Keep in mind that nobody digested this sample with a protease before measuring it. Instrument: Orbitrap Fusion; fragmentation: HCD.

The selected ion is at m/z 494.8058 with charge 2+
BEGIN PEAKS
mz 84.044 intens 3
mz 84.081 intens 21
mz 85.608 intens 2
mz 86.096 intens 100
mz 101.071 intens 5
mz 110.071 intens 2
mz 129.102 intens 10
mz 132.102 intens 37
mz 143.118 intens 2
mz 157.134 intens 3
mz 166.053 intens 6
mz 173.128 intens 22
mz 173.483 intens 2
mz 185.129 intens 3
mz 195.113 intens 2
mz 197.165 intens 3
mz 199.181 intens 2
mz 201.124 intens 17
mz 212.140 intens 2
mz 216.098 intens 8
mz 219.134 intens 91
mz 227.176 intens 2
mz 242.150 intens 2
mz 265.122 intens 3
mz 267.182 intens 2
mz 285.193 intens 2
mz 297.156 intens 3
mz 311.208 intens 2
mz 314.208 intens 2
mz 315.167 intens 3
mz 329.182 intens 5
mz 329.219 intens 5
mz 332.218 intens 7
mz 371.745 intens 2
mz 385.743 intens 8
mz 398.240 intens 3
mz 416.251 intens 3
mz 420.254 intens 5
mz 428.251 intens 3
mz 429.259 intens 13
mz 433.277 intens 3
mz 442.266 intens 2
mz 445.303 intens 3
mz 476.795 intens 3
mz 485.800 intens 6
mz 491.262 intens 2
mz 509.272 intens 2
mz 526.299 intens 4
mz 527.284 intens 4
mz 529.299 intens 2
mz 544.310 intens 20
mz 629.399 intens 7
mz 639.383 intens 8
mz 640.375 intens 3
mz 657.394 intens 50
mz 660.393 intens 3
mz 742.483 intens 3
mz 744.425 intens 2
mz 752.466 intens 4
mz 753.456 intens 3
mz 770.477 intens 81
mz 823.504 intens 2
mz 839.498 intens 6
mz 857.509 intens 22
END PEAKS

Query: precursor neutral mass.
987.597 Da, i.e. (m/z − 1.00728) × 2.

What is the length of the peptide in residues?
9 residues in total.

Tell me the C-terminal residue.
Leucine or isoleucine, i.e. L/I.

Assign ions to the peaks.
84.044: imm Q-NH3 | 84.081: imm K-NH3 | 86.096: imm L/I | 101.071: imm Q | 132.102: y1 | 199.181: II-CO internal | 201.124: y2-H2O | 212.140: b2-H2O | 216.098: SQ internal | 219.134: y2 | 227.176: II internal | 242.150: QI internal | 297.156: VSQ-H2O internal | 311.208: b3-H2O | 314.208: y3-H2O | 315.167: VSQ internal | 329.182: SQI internal | 329.219: b3 | 332.218: y3 | 385.743: b7++ | 398.240: b4-H2O | 416.251: b4 | 420.254: b8-H2O++ | 428.251: VSQI internal | 429.259: b8++ | 442.266: SQII internal | 445.303: y4 | 485.800: p-H2O++ | 526.299: b5-H2O | 527.284: b5-NH3 | 544.310: b5 | 629.399: a6 | 639.383: b6-H2O | 657.394: b6 | 660.393: y6 | 742.483: a7 | 752.466: b7-H2O | 753.456: b7-NH3 | 770.477: b7 | 839.498: b8-H2O | 857.509: b8

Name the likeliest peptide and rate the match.
* KTVSQIISL: confident, 99%